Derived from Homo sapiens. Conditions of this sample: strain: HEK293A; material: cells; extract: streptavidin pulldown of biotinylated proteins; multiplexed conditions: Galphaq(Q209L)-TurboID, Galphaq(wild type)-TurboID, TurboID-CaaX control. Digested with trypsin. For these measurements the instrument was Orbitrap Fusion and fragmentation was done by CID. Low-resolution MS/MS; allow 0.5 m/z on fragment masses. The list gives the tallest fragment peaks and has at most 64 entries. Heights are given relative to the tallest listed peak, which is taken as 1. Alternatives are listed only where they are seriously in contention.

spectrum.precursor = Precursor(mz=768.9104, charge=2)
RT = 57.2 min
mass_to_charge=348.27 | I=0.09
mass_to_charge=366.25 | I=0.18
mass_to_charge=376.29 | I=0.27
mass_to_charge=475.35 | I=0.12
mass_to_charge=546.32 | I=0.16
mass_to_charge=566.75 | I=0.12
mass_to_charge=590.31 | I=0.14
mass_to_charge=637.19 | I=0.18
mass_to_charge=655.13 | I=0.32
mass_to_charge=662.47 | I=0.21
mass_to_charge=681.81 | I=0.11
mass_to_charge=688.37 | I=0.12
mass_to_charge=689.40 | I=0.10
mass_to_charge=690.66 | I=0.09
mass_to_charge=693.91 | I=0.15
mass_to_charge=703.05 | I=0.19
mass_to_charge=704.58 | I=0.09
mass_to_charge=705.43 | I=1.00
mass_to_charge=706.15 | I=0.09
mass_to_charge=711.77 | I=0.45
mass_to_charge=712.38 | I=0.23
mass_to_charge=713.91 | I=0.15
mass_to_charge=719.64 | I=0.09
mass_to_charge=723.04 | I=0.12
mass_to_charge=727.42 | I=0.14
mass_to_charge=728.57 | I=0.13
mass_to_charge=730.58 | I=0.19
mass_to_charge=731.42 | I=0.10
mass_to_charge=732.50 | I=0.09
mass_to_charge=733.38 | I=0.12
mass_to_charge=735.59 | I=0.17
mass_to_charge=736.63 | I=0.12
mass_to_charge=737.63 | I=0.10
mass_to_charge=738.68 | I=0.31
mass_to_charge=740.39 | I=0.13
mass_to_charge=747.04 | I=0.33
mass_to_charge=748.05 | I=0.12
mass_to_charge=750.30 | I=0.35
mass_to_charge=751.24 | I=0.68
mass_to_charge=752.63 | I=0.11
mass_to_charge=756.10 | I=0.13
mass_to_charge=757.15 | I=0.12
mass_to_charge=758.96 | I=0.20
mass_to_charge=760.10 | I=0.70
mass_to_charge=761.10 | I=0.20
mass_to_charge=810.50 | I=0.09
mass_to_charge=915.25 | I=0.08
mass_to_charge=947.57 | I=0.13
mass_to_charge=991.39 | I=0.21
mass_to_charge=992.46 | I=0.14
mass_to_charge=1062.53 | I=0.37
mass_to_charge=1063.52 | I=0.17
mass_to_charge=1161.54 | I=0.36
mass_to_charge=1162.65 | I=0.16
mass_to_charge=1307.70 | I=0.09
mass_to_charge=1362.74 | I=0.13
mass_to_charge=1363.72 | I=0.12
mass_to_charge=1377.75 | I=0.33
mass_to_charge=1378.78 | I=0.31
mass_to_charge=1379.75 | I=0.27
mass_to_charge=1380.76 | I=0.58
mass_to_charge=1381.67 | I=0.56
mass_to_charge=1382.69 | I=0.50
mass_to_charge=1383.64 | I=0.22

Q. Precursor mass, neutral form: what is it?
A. Using (m/z − 1.00728) × 2, the mass is 1535.806 Da.

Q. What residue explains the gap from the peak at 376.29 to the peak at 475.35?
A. The step is 99.06; valine (V) has residue mass 99.07 and matches it.

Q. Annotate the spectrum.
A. y5 at 590.31, y6 +H at 727.42, y8 +TY at 991.39, y9 +A at 1062.53, y10 +V at 1161.54, b1 +(tmtpro)-A at 376.29, b2 +V at 475.35, b3 +A at 546.32, b5 +TY at 810.50, b6 +H at 947.57, b10 at 1362.74, a1 at 348.27, p-18^2+ at 760.10, y8 isotope at 992.46, y9 isotope at 1063.52, y10 isotope at 1162.65, b10 isotope at 1363.72

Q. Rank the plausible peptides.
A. (tmtpro)-AVATYHANTER, probability 99%

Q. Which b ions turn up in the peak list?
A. b1, b2, b3, b5, b6 and b10.